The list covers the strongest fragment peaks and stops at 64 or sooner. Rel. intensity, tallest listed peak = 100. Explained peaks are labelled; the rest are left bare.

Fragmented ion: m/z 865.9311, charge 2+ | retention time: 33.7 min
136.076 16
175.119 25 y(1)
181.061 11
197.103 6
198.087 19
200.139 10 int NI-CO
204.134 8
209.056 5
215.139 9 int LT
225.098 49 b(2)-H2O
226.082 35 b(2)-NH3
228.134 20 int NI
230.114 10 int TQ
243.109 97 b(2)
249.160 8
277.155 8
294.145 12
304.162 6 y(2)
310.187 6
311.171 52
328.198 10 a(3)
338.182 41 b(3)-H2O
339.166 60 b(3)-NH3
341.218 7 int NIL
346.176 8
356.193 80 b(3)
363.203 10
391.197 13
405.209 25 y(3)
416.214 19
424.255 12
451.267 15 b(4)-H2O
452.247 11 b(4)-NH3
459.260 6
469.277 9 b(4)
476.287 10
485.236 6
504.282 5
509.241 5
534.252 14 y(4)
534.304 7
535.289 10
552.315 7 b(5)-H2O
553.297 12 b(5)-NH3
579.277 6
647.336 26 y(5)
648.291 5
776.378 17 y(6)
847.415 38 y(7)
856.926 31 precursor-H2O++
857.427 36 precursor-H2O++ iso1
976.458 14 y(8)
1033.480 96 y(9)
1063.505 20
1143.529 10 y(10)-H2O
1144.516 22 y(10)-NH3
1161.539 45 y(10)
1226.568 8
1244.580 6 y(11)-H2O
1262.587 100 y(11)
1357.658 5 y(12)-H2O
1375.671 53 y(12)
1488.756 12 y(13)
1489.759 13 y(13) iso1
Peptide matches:
  QNILTQGEAELETER (high, 99%)
Modified residues: none; Formula: C71H119N21O29; Theoretical neutral mass: 1729.8483 Da; Error: -0.4 ppm; Bonds covered: 13 of 14; Protein match: ATP synthase subunit b (atpF, B6EHU1); Residues: 99-113; Observed mass: 1729.848 Da

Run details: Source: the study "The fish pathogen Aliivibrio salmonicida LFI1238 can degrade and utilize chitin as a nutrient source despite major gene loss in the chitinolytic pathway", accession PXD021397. Sample organism: Aliivibrio salmonicida LFI1238. Sample details: strain: LFI1238; medium: minimal medium with 1% beta-chitin as sole carbon source; time: mid-exponential phase. Protease: trypsin. The instrument in this experiment was Q Exactive; ions were fragmented by HCD.